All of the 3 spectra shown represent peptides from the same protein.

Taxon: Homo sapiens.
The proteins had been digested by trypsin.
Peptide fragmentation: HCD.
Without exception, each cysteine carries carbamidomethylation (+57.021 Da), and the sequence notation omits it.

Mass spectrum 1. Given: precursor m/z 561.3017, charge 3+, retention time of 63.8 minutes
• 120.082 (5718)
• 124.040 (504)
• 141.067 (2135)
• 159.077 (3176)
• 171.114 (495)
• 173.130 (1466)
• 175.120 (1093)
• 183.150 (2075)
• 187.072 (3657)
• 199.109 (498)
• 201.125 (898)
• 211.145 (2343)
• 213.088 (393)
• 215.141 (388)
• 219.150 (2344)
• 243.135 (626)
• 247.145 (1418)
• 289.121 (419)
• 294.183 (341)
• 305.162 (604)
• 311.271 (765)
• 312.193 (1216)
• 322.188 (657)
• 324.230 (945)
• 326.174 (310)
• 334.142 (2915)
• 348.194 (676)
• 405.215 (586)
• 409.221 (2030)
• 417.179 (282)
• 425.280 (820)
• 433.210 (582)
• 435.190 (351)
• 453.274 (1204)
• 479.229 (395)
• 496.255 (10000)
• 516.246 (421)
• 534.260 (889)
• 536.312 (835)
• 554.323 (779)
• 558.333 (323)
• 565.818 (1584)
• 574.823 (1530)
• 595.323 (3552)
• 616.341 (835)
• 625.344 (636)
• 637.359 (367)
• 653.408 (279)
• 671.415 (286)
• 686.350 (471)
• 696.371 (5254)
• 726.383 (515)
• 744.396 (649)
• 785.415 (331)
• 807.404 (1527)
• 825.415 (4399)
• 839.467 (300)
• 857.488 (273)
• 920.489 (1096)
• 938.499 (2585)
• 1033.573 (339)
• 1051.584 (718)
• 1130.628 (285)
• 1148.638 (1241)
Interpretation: GEFVTPLLETVSSFR
Assignment confidence: near certain, 99%
Interpreted peaks:
| m/z | ion |
|---|---|
| 175.120 | y1 |
| 322.188 | y2 |
| 409.221 | y3 |
| 496.255 | y4 |
| 595.323 | y5 |
| 696.371 | y6 |
| 825.415 | y7 |
| 938.499 | y8 |
| 1051.584 | y9 |
| 1148.638 | y10 |
| 574.823 | y10++ |
| 625.344 | y11++ |
| 187.072 | b2 |
| 334.142 | b3 |
| 433.210 | b4 |
| 534.260 | b5 |
| 744.396 | b7 |
| 857.488 | b8 |
| 305.162 | y2-NH3 |
| 479.229 | y4-NH3 |
| 807.404 | y7-H2O |
| 920.489 | y8-H2O |
| 1033.573 | y9-H2O |
| 1130.628 | y10-H2O |
| 565.818 | y10-H2O++ |
| 616.341 | y11-H2O++ |
| 516.246 | b5-H2O |
| 726.383 | b7-H2O |
| 839.467 | b8-H2O |
| 159.077 | a2 |
| 405.215 | a4 |
| 171.114 | int. TP-CO |
| 173.130 | int. VT-CO |
| 183.150 | int. PL-CO |
| 199.109 | int. TP |
| 201.125 | int. VT |
| 211.145 | int. PL |
| 215.141 | int. LE-CO |
| 219.150 | int. FV-CO |
| 243.135 | int. LE |
| 247.145 | int. FV |
| 294.183 | int. TPL-H2O |
| 312.193 | int. TPL |
| 324.230 | int. PLL |
| 348.194 | int. FVT |
| 425.280 | int. TPLL |
| 453.274 | int. PLLE |
| 554.323 | int. PLLET |
| 120.082 | imm. F |

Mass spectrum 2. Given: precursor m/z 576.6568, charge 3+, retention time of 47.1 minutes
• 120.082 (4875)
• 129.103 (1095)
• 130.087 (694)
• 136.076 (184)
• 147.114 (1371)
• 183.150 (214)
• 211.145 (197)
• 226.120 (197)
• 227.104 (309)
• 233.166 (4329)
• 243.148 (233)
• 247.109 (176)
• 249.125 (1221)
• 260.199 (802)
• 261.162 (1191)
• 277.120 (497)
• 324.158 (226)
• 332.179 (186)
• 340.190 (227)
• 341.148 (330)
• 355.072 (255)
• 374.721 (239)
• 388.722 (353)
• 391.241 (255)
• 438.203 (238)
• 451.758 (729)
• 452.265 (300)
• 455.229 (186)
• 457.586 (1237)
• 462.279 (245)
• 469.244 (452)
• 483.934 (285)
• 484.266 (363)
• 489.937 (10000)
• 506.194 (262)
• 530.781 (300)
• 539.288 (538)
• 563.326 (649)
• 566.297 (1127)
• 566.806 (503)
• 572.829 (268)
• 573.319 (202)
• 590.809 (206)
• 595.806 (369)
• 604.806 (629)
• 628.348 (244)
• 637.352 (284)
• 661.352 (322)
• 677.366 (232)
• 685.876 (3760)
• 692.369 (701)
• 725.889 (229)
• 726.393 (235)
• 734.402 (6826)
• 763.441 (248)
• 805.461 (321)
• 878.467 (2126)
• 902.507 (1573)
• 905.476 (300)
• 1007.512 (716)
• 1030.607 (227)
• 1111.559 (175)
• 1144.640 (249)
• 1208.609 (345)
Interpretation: FLPPENKPLETAMLK
Assignment confidence: near certain, 99%
Interpreted peaks:
| m/z | ion |
|---|---|
| 147.114 | y1 |
| 260.199 | y2 |
| 391.241 | y3 |
| 462.279 | y4 |
| 563.326 | y5 |
| 692.369 | y6 |
| 805.461 | y7 |
| 902.507 | y8 |
| 451.758 | y8++ |
| 1030.607 | y9 |
| 1144.640 | y10 |
| 572.829 | y10++ |
| 637.352 | y11++ |
| 685.876 | y12++ |
| 457.586 | y12+++ |
| 734.402 | y13++ |
| 489.937 | y13+++ |
| 261.162 | b2 |
| 129.103 | y1-H2O |
| 130.087 | y1-NH3 |
| 628.348 | y11-H2O++ |
| 677.366 | y12-NH3++ |
| 725.889 | y13-NH3++ |
| 243.148 | b2-H2O |
| 566.297 | b5-H2O |
| 233.166 | a2 |
| 183.150 | int. LP-CO |
| 211.145 | int. LP |
| 227.104 | int. PE |
| 324.158 | int. PPE |
| 340.190 | int. PLE |
| 341.148 | int. PEN |
| 438.203 | int. PPEN |
| 469.244 | int. PENK |
| 120.082 | imm. F |
| 726.393 | y13-NH3++ iso1 |

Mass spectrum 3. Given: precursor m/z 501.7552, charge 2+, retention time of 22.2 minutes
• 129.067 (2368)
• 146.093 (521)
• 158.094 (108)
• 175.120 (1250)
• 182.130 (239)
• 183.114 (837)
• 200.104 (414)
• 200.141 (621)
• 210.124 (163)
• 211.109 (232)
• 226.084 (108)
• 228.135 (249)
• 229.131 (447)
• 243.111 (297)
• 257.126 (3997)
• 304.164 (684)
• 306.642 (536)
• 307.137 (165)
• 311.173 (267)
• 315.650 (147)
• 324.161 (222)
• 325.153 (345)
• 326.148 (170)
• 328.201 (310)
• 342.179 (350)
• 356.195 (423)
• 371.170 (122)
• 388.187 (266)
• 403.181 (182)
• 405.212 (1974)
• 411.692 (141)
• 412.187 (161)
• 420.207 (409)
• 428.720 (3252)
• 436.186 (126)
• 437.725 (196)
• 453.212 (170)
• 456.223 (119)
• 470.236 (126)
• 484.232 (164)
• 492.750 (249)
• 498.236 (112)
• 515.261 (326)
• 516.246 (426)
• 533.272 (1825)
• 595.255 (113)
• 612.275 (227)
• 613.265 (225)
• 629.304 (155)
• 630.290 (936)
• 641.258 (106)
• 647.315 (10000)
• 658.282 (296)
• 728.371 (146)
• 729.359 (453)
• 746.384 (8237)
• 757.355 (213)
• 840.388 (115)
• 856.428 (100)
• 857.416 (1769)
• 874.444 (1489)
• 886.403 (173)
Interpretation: GAQVNQTER
Assignment confidence: near certain, 99%
Interpreted peaks:
| m/z | ion |
|---|---|
| 175.120 | y1 |
| 304.164 | y2 |
| 405.212 | y3 |
| 533.272 | y4 |
| 647.315 | y5 |
| 324.161 | y5++ |
| 746.384 | y6 |
| 874.444 | y7 |
| 437.725 | y7++ |
| 129.067 | b2 |
| 257.126 | b3 |
| 356.195 | b4 |
| 470.236 | b5 |
| 158.094 | y1-NH3 |
| 388.187 | y3-NH3 |
| 515.261 | y4-H2O |
| 516.246 | y4-NH3 |
| 629.304 | y5-H2O |
| 630.290 | y5-NH3 |
| 315.650 | y5-NH3++ |
| 728.371 | y6-H2O |
| 729.359 | y6-NH3 |
| 856.428 | y7-H2O |
| 857.416 | y7-NH3 |
| 428.720 | y7-H2O++ |
| 453.212 | b5-NH3 |
| 229.131 | a3 |
| 328.201 | a4 |
| 492.750 | prec-H2O++ |
| 200.104 | int. AQ |
| 200.141 | int. QV-CO |
| 228.135 | int. QV |
| 243.111 | int. NQ |
| 342.179 | int. QVN |

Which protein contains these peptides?
Breast cancer anti-estrogen resistance protein 3 (BCAR3, O75815).

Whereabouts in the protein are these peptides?
GEFVTPLLETVSSFR (502-516), FLPPENKPLETAMLK (524-538), GAQVNQTER (792-800).

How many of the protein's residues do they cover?
39 of 825 residues (5%).